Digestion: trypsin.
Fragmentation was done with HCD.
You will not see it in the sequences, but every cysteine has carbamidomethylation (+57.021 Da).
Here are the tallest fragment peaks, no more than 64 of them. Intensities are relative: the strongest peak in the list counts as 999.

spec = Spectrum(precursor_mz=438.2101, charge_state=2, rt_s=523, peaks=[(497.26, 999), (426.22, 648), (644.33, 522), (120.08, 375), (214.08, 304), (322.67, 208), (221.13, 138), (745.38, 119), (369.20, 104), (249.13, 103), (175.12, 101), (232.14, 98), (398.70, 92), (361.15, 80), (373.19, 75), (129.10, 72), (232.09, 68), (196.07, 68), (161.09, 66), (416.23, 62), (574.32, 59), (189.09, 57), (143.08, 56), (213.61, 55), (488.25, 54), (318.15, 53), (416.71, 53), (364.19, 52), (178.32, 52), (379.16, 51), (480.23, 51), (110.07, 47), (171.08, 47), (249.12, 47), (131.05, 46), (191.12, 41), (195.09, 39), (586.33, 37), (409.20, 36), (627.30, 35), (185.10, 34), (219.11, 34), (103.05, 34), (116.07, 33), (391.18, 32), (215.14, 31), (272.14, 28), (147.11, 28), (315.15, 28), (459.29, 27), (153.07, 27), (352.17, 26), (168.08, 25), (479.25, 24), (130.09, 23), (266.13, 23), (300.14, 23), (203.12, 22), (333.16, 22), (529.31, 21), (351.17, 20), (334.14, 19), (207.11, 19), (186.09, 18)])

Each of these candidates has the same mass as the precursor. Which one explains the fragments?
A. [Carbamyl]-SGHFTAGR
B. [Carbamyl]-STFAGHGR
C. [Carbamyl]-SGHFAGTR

Answer: B ([Carbamyl]-STFAGHGR).

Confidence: very likely, 90%
Fragment annotation:
* 103.05 = a1+
* 110.07 = immonium H
* 120.08 = immonium F
* 131.05 = b1+
* 175.12 = y1+
* 191.12 = int. FA-CO
* 195.09 = int. GH
* 213.61 = y4++
* 214.08 = b2-H2O+
* 219.11 = int. FA
* 221.13 = int. TF-CO
* 232.09 = b2+
* 232.14 = y2+
* 249.12 = int. TF
* 249.13 = y5++
* 266.13 = int. AGH
* 322.67 = y6++
* 351.17 = a3+
* 352.17 = y3-NH3+
* 361.15 = b3-H2O+
* 364.19 = y7-H2O++
* 369.20 = y3+
* 373.19 = y7++
* 379.16 = b3+
* 409.20 = y4-NH3+
* 426.22 = y4+
* 480.23 = y5-NH3+
* 497.26 = y5+
* 627.30 = y6-NH3+
* 644.33 = y6+
* 745.38 = y7+